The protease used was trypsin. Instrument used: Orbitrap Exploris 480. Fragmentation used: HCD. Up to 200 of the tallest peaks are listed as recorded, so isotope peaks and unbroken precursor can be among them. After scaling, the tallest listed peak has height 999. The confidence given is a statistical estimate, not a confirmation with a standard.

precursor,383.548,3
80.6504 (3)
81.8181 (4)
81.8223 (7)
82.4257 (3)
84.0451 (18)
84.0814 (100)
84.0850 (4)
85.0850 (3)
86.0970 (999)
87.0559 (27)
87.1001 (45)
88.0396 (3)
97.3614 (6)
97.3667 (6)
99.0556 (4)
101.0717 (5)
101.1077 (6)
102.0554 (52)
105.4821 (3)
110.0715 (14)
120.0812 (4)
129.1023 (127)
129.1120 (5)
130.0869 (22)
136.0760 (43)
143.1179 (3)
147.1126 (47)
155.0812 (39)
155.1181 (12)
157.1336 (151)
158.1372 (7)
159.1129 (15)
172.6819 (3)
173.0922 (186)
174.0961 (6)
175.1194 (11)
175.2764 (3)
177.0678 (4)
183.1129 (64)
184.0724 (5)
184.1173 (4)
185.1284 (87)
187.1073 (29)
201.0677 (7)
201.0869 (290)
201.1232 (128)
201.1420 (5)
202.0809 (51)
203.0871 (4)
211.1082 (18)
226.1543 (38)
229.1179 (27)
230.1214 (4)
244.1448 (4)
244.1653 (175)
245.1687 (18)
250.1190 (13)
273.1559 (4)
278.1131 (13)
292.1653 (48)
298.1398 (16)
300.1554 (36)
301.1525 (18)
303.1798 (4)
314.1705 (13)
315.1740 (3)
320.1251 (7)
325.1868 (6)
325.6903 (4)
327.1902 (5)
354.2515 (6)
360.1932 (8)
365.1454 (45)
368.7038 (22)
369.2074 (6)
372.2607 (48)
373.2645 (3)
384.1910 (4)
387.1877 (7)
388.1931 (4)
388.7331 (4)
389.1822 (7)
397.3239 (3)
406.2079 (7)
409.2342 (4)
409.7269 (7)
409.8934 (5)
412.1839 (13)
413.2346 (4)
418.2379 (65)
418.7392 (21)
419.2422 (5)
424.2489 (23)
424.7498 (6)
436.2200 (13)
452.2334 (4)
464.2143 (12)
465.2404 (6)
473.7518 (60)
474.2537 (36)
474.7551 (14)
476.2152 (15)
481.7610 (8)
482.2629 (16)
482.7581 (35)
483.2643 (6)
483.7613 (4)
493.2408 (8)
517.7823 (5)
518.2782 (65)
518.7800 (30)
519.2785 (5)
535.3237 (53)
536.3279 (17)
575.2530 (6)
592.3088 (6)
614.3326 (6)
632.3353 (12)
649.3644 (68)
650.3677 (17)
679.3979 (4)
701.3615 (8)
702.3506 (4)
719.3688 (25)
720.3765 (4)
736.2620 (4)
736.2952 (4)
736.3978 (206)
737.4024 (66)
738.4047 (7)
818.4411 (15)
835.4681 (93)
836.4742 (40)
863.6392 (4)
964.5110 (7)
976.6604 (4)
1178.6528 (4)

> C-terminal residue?
K, lysine.

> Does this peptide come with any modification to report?
No reportable modification.

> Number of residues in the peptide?
A total of 10 residues.

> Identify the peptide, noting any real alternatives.
IAEVSNYKPK
Match confidence: 0.99

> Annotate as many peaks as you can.
84.0451	Imm-E-H2O
84.0814	Imm-K-NH3
85.0850	Imm-K-NH3 iso1
86.0970	Imm-L/I
87.0559	Imm-N
87.1001	Imm-L/I iso1
101.1077	Imm-K
102.0554	Imm-E
129.1023	y1-H2O
130.0869	y1-NH3
136.0760	Imm-Y
147.1126	y1
157.1336	a2
158.1372	a2 iso1
159.1129	int(VS-CO)
173.0922	int(AE-CO)
174.0961	int(AE-CO) iso1
184.0724	int(SN-H2O)
185.1284	b2
187.1073	int(VS)
201.0869	int(AE)
201.1232	int(EV-CO)
202.0809	int(SN)
211.1082	int(EV-H2O)
226.1543	y2-H2O
229.1179	int(EV)
230.1214	int(EV) iso1
244.1653	y2
245.1687	y2 iso1
250.1190	int(NY-CO)
278.1131	int(NY)
292.1653	int(YK)
300.1554	int(AEV)
301.1525	int(VSN)
314.1705	b3
315.1740	b3 iso1
325.1868	y5^2+
325.6903	y5^2+ iso1
354.2515	y3-H2O
360.1932	y6-NH3^2+
365.1454	int(SNY)
368.7038	y6^2+
369.2074	y6^2+ iso1
372.2607	y3
373.2645	y3 iso1
387.1877	int(AEVS)
388.1931	int(AEVS) iso1
406.2079	int(NYK)
409.2342	y7-H2O^2+
409.7269	y7-NH3^2+
413.2346	b4
418.2379	y7^2+
418.7392	y7^2+ iso1
419.2422	y7^2+ iso2
464.2143	int(VSNY)
473.7518	y8-H2O^2+
474.2537	y8-H2O^2+ iso1
474.7551	y8-H2O^2+ iso2
482.2629	b5-H2O
482.7581	y8^2+
483.2643	y8^2+ iso1
483.7613	y8^2+ iso2
493.2408	int(SNYK)
518.2782	y9^2+
518.7800	y9^2+ iso1
519.2785	y9^2+ iso2
535.3237	y4
536.3279	y4 iso1
632.3353	y5-NH3
649.3644	y5
650.3677	y5 iso1
719.3688	y6-NH3
720.3765	y6-NH3 iso1
736.3978	y6
737.4024	y6 iso1
738.4047	y6 iso2
818.4411	y7-NH3
835.4681	y7
836.4742	y7 iso1
964.5110	y8

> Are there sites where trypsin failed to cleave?
No missed sites.

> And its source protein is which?
Large ribosomal subunit protein bL19 (rplS, A1B8V6), residues 112 to 121.

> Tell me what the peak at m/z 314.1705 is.
The peak at m/z 314.1705 is the ion b3, which here means the first 3 residues (IAE), charge 1+.

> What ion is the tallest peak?
The annotation at m/z 86.0970 is Imm-L/I, which stands for the immonium ion of leucine or isoleucine.